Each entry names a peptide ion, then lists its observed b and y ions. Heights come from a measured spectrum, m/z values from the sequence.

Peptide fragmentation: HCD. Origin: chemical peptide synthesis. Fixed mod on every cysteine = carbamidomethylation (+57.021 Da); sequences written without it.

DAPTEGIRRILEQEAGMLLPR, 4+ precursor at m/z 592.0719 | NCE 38
175.119 <28.00> y1
187.071 <14.00> b2
272.172 <31.01> y2
385.256 <28.00> y3
498.340 <52.00> y4
618.024 <4.00> y16(3+)
629.380 <10.00> y5
676.370 <7.00> b12(2+)
686.402 <39.99> y6
694.721 <10.00> y18(3+)
727.072 <100.00> y19(3+)
740.399 <8.00> b13(2+)
757.439 <12.00> y7
804.921 <30.00> b14(2+)
840.421 <4.00> b8
868.950 <33.01> b16(2+)
934.470 <10.00> b17(2+)

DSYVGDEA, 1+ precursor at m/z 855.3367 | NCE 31
203.066 <10.21> b2
219.098 <10.21> y2
334.124 <4.08> y3
366.130 <100.00> b3
391.146 <10.21> y4
465.198 <18.37> b4
490.214 <24.49> y5
522.219 <6.12> b5
637.246 <4.08> b6
653.278 <4.08> y6

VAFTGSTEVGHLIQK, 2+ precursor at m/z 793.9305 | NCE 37
147.113 <34.01> y1
171.113 <100.00> b2
275.171 <37.01> y2
318.181 <29.00> b3
388.255 <46.00> y3
419.229 <7.00> b4
501.340 <34.01> y4
556.309 <7.00> y10(2+)
584.820 <7.00> y11(2+)
635.344 <14.00> y12(2+)
638.398 <38.99> y5
695.420 <83.98> y6
794.488 <52.00> y7
923.531 <31.01> y8
1024.579 <33.01> y9
1086.521 <9.00> b11
1111.611 <30.00> y10
1168.632 <66.02> y11
1199.605 <7.00> b12
1269.680 <45.00> y12
1416.748 <10.00> y13

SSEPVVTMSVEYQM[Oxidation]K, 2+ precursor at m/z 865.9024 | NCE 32
147.113 <17.00> y1
175.071 <18.99> b2
294.148 <38.99> y2
304.114 <18.01> b3
401.167 <30.00> b4
422.207 <20.00> y3
500.235 <34.01> b5
585.270 <66.99> y4
599.304 <17.00> b6
700.351 <6.00> b7
714.313 <48.00> y5
813.381 <25.00> y6
822.386 <7.00> y14(2+)
900.413 <64.01> y7
1031.454 <47.00> y8
1132.501 <100.00> y9
1231.570 <62.01> y10
1330.638 <8.00> y11
1427.691 <8.00> y12

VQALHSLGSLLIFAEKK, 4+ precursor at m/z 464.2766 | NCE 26
147.113 <9.00> y1
228.134 <22.00> b2
275.208 <16.00> y2
311.682 <33.01> y5(2+)
368.224 <17.00> y6(2+)
404.250 <5.00> y3
424.766 <5.00> y7(2+)
447.246 <14.00> b9(2+)
475.287 <34.01> y4
481.617 <20.00> y13(3+)
503.788 <18.99> b10(2+)
519.312 <10.00> y14(3+)
542.991 <89.01> y15(3+)
549.314 <4.00> b5
553.334 <15.00> y10(2+)
560.330 <15.00> b11(2+)
585.677 <39.99> y16(3+)
622.356 <100.00> y5
653.392 <24.00> y12(2+)
721.922 <12.00> y13(2+)
735.440 <37.99> y6
848.524 <10.00> y7
893.484 <13.00> b9
961.608 <3.00> y8
1006.568 <26.00> b10
1119.652 <10.00> b11

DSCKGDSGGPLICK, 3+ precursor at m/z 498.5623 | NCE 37
147.113 <13.00> y1
203.066 <11.00> b2
307.143 <100.00> y2
315.686 <52.00> y5(2+)
332.124 <1.00> b6(2+)
344.197 <3.00> y6(2+)
363.097 <3.00> b3
404.151 <1.00> b8(2+)
420.228 <49.00> y3
491.192 <1.00> b4
533.312 <38.99> y4
548.213 <8.00> b5
566.295 <2.00> y11(2+)
630.364 <24.00> y5
663.240 <9.00> b6
687.386 <6.00> y6
744.407 <6.00> y7
750.272 <1.00> b7
831.439 <2.00> y8
864.315 <7.00> b9
1003.488 <4.00> y10

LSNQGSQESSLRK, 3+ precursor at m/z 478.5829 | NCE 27
147.113 <3.00> y1
201.123 <15.00> b2
295.685 <4.00> y5(2+)
360.206 <2.00> y6(2+)
416.298 <2.00> y3
443.225 <3.00> b4
467.751 <4.00> y8(2+)
496.262 <29.00> y9(2+)
503.330 <7.00> y4
560.291 <18.01> y10(2+)
590.362 <13.00> y5
617.313 <68.99> y11(2+)
644.318 <3.00> b12(2+)
660.829 <100.00> y12(2+)
719.405 <8.00> y6
847.463 <3.00> y7
934.495 <2.00> y8
991.517 <8.00> y9